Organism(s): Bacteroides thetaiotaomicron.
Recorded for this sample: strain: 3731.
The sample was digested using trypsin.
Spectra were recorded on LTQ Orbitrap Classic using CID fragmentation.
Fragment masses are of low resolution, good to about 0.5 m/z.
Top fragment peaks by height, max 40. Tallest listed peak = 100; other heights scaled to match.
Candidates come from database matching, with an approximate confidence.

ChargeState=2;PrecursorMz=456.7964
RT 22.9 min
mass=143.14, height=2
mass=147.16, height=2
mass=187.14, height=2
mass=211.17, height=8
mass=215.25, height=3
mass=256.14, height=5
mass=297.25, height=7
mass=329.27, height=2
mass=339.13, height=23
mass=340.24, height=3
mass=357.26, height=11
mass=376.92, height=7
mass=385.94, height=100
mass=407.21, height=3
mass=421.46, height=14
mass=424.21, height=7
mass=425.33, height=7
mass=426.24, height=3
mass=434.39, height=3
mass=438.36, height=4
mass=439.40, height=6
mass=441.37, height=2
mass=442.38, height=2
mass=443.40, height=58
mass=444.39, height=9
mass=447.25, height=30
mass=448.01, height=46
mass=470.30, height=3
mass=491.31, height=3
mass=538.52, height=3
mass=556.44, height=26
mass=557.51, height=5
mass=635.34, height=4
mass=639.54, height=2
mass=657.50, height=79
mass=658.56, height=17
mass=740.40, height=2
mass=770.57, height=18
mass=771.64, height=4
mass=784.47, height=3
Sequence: AAITIPAKK
Posterior probability: 0.99
Mods: none; Molecular formula: C42H77N11O11; Calculated mass: 911.5804 Da; Precursor mass error: -2.4 ppm; Residues the ladder does not order: P6-K8
Ions assigned: 147.16: y1, 443.40: y4, 556.44: y5, 657.50: y6, 770.57: y7, 385.94: y7(2+), 421.46: y8(2+), 143.14: b2, 256.14: b3, 357.26: b4, 470.30: b5, 425.33: y4-H2O, 639.54: y6-H2O, 339.13: b4-H2O, 442.38: a5, 448.01: prec-H2O(2+), 444.39: y4 13C, 557.51: y5 13C, 658.56: y6 13C, 771.64: y7 13C